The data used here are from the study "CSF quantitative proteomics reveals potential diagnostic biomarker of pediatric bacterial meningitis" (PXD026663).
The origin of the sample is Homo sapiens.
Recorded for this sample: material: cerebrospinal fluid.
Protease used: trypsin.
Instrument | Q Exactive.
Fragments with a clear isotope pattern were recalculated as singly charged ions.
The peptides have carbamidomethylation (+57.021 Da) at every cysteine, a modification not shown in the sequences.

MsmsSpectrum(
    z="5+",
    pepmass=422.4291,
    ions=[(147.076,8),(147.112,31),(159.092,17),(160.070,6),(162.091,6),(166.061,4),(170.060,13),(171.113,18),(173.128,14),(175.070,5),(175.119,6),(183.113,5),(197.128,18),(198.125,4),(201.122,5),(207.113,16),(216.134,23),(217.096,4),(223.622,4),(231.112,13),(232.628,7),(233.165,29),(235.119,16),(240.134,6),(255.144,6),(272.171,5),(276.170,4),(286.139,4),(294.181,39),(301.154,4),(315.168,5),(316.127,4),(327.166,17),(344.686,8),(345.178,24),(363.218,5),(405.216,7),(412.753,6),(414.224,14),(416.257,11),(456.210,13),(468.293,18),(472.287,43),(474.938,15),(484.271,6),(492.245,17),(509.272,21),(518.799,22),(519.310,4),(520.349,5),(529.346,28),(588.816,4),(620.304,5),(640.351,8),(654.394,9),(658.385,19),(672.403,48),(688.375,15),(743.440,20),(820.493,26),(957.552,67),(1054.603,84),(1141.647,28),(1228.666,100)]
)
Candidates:
  SKEFQLFSSPHGKDLLFK (confidence 0.99)
Monoisotopic mass: 2107.1102 Da
Precursor mass error: -0.5 ppm
Precursor neutral mass: 2107.109 Da
Explained peaks:
m/z 147.112: y1
m/z 294.181: y2
m/z 520.349: y4
m/z 820.493: y7
m/z 957.552: y8
m/z 1054.603: y9
m/z 1141.647: y10
m/z 1228.666: y11
m/z 688.375: y12^2+
m/z 216.134: b2
m/z 345.178: b3
m/z 492.245: b4
m/z 620.304: b5
m/z 276.170: y2-H2O
m/z 518.799: y9-H2O^2+
m/z 198.125: b2-H2O
m/z 327.166: b3-H2O
m/z 147.076: int(SS-CO)
m/z 175.070: int(SS)
m/z 235.119: int(PH)
m/z 405.216: int(KEF)